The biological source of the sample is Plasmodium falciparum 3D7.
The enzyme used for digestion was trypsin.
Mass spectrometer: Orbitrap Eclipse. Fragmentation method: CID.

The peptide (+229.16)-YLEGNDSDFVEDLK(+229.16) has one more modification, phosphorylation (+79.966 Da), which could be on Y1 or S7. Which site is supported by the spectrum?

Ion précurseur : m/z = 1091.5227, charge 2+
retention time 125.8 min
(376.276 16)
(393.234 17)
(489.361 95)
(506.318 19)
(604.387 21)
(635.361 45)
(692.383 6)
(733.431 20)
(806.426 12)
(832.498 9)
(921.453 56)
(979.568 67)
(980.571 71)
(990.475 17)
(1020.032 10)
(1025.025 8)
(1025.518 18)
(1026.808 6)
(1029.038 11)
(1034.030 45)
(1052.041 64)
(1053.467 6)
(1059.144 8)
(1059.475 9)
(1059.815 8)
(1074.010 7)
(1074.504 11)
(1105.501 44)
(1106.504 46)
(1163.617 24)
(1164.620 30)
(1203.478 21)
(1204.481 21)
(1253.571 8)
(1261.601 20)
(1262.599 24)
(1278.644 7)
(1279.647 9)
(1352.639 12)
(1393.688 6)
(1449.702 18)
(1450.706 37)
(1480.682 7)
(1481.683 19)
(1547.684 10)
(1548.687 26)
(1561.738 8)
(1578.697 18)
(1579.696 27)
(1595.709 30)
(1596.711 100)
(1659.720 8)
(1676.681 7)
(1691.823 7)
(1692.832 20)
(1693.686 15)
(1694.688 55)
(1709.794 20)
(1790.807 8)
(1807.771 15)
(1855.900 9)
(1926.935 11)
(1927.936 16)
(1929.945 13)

b3 at 635.361, b6 at 921.453 and y8 at 1261.601 can be matched with the modification on S7, but not with it on Y1. With the modification at S7, the peptide reads (+229.16)-YLEGNDS(+79.97)DFVEDLK(+229.16).

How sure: 99%
Fragment annotation: 376.276 -> y1 | 393.234 -> b1 | 489.361 -> y2 | 506.318 -> b2 | 604.387 -> y3 | 635.361 -> b3 | 692.383 -> b4 | 733.431 -> y4 | 806.426 -> b5 | 832.498 -> y5 | 921.453 -> b6 | 979.568 -> y6 | 980.571 -> y6 M+1 | 990.475 -> b7-H3PO4 | 1105.501 -> b8-H3PO4 | 1106.504 -> b8-H3PO4 M+1 | 1163.617 -> y8-H3PO4 | 1164.620 -> y8-H3PO4 M+1 | 1203.478 -> b8 | 1204.481 -> b8 M+1 | 1261.601 -> y8 | 1262.599 -> y8 M+1 | 1278.644 -> y9-H3PO4 | 1279.647 -> y9-H3PO4 M+1 | 1449.702 -> y11-H3PO4 | 1480.682 -> b11-H3PO4 | 1547.684 -> y11 | 1595.709 -> b12-H3PO4 | 1691.823 -> y13-H3PO4 | 1693.686 -> b12